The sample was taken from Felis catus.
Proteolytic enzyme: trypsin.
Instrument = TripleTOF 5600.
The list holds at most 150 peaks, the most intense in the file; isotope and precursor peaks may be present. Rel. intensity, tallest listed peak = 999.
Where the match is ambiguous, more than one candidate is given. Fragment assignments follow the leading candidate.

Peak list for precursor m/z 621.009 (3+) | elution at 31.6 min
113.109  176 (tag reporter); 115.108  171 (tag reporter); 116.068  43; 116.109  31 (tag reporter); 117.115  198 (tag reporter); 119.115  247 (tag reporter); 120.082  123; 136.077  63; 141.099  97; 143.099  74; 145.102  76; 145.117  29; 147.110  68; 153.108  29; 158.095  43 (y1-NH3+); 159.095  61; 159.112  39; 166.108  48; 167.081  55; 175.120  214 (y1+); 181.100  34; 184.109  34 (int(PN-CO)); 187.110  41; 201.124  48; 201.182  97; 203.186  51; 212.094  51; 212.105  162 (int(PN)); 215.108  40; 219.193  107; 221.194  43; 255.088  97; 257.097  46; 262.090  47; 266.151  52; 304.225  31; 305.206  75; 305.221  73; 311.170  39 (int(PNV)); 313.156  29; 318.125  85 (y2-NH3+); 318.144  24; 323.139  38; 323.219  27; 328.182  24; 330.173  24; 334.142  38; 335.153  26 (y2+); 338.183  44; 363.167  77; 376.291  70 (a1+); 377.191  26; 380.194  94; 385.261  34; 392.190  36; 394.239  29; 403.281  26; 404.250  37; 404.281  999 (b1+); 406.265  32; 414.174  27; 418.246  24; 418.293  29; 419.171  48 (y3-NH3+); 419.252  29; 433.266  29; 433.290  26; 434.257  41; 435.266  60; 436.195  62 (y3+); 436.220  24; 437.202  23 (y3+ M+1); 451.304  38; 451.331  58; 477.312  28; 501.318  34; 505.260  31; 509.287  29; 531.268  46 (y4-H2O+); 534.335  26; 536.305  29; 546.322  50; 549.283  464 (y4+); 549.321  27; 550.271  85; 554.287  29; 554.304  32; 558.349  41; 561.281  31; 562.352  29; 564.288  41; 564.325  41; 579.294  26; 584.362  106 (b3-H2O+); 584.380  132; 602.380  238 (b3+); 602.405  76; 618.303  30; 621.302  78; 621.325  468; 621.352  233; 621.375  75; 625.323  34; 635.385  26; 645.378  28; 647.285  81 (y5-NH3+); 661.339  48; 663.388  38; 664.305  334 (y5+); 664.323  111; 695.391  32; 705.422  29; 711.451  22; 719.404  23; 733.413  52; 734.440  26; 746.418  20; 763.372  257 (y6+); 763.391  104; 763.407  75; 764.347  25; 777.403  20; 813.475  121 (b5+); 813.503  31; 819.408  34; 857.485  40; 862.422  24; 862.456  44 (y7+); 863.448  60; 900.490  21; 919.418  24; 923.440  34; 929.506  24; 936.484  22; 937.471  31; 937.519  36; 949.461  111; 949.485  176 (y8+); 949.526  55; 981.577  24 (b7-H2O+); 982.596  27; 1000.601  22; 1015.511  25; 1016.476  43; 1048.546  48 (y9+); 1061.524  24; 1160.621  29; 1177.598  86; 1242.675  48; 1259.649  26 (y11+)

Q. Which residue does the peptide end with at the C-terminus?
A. Arginine, i.e. R.

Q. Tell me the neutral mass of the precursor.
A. That works out to 1860.005 Da: (m/z − 1.00728) × 3.

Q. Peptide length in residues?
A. It contains 14 residues.

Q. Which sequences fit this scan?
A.
* [iTRAQ8plex]-VPTPNVSVVDLTC[Carbamidomethyl]R	almost certain, 99%

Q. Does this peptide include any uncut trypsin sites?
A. No.